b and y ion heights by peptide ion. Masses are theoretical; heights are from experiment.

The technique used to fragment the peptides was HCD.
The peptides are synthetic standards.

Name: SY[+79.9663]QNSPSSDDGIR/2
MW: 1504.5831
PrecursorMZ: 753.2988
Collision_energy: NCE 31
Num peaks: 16
175.119 9 y1+
331.069 35 b2+
345.224 19 y3+
423.701 3 y8++
459.128 23 b3+
460.251 9 y4+
573.170 9 b4+
575.278 3 y5+
588.268 2 y11++
660.203 12 b5+
662.310 6 y6+
749.342 10 y7+
846.395 100 y8+
933.427 32 y9+
1047.470 31 y10+
1175.529 9 y11+

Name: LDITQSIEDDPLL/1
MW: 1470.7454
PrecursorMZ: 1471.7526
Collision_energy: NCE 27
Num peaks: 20
229.118 4 b2+
245.186 2 y2+
342.202 8 b3+
342.239 40 y3+
443.250 19 b4+
457.266 7 y4+
571.309 41 b5+
572.293 5 y5+
658.341 51 b6+
701.335 11 y6+
771.425 35 b7+
814.419 18 y7+
900.467 27 b8+
901.451 21 y8+
1015.494 31 b9+
1029.510 11 y9+
1130.521 100 b10+
1227.574 11 b11+
1243.642 2 y11+
1340.658 23 b12+

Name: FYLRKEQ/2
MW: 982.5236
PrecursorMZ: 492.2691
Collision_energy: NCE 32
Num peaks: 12
147.076 57 y1+
311.139 21 b2+
337.203 7 y5++
404.214 7 y3+
418.735 38 y6++
419.235 27 b6++
560.315 16 y4+
580.324 11 b4+
673.399 100 y5+
708.419 16 b5+
836.462 55 y6+
837.462 35 b6+